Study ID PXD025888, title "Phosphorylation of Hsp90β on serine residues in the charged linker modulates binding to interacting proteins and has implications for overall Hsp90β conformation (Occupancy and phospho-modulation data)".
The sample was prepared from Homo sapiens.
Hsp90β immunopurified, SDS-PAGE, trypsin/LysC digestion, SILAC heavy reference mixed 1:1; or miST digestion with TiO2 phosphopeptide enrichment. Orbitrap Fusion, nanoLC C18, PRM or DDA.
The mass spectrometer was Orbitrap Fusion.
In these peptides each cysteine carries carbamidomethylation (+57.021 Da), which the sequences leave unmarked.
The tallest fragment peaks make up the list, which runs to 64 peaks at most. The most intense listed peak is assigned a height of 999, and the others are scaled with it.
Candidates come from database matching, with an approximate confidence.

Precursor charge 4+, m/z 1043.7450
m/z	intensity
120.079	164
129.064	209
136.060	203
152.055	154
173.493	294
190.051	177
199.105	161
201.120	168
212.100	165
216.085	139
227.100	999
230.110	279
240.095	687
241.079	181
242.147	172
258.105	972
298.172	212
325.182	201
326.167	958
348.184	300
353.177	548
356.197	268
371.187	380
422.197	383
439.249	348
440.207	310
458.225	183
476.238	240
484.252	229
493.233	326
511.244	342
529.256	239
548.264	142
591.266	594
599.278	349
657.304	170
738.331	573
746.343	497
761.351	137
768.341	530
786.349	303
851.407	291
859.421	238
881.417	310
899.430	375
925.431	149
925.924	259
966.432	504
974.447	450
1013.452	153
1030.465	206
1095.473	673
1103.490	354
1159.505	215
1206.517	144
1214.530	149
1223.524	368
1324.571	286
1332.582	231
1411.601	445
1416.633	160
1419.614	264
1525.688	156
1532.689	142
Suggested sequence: EQLSAQELMESGLQIQK(+8.01)S(+79.97)PEPEVLSTQEDLFDQSNK(+8.01)
Reliability: 90%
Could also be: EQLSAQELMES(+79.97)GLQIQK(+8.01)SPEPEVLSTQEDLFDQSNK(+8.01) (10%)
These differ only in where the modification sits.
Elemental formula: C161[13C]12H280N41[15N]4O69PS
Theoretical neutral mass: 4170.9527 Da
Bonds covered: 21 of 35
Protein's organism: Homo sapiens
Peak labels (top candidate):
120.079,immonium F
199.105,int. PE-CO
201.120,int. LS
227.100,int. PE
230.110,a2
240.095,b2-H2O
241.079,b2-NH3
242.147,int. QL
258.105,b2
326.167,int. PEV
353.177,b3-H2O
356.197,y3
371.187,b3
439.249,int. PEVL
440.207,b4-H2O
458.225,b4
484.252,y4
511.244,b5-H2O
529.256,b5
599.278,y5
657.304,b6
746.343,y6
768.341,b7-H2O
786.349,b7
859.421,y7
881.417,b8-H2O
899.430,b8
974.447,y8
1013.452,b9-NH3
1030.465,b9
1103.490,y9
1159.505,b10
1206.517,b21²⁺
1214.530,y10-NH3
1332.582,y11
1416.633,b13
1419.614,y12
1532.689,y13